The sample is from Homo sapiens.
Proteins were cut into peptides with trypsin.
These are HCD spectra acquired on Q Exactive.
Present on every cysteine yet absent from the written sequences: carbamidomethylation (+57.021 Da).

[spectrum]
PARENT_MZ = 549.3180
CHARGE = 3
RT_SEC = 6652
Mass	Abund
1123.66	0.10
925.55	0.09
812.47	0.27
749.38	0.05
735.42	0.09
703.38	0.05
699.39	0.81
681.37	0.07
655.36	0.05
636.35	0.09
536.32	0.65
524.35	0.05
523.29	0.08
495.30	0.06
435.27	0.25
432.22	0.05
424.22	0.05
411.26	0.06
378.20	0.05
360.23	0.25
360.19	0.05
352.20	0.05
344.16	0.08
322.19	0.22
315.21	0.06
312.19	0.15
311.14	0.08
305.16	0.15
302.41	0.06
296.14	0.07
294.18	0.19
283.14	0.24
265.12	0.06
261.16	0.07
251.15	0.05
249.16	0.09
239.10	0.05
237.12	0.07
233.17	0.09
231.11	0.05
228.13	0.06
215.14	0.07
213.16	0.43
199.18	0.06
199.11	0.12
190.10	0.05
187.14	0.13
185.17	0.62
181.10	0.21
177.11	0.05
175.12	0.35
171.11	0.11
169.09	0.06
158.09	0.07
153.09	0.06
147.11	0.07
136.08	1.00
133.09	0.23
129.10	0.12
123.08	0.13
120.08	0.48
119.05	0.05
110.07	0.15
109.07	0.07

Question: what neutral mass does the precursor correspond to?
Using (m/z − 1.00728) × 3, the mass is 1644.932 Da.

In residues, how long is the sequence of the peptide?
Length: 13 residues.

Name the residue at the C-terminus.
R = arginine.

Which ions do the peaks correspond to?
- 120.08: immonium F
- 136.08: immonium Y
- 158.09: y1-NH3
- 171.11: internal-PT-CO
- 175.12: y1
- 181.10: internal-PT-H2O
- 185.17: a2
- 187.14: internal-TL-CO
- 199.11: internal-PT
- 213.16: b2
- 215.14: internal-TL
- 233.17: internal-LF-CO
- 237.12: internal-YT-CO
- 261.16: internal-LF
- 265.12: internal-YT
- 283.14: internal-FY-CO
- 294.18: internal-PTL-H2O
- 305.16: y2-NH3
- 311.14: internal-FY
- 312.19: internal-PTL
- 322.19: y2
- 360.19: internal-LYT-H2O
- 360.23: b3
- 378.20: internal-LYT
- 424.22: internal-LFY
- 435.27: y3
- 495.30: a4
- 523.29: b4
- 536.32: y4
- 681.37: y5-H2O
- 699.39: y5
- 703.38: b6-H2O
- 812.47: y6
- 925.55: y7
- 1123.66: y9

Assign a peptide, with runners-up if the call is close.
#1 VLFYPTLLYTLFR	0.99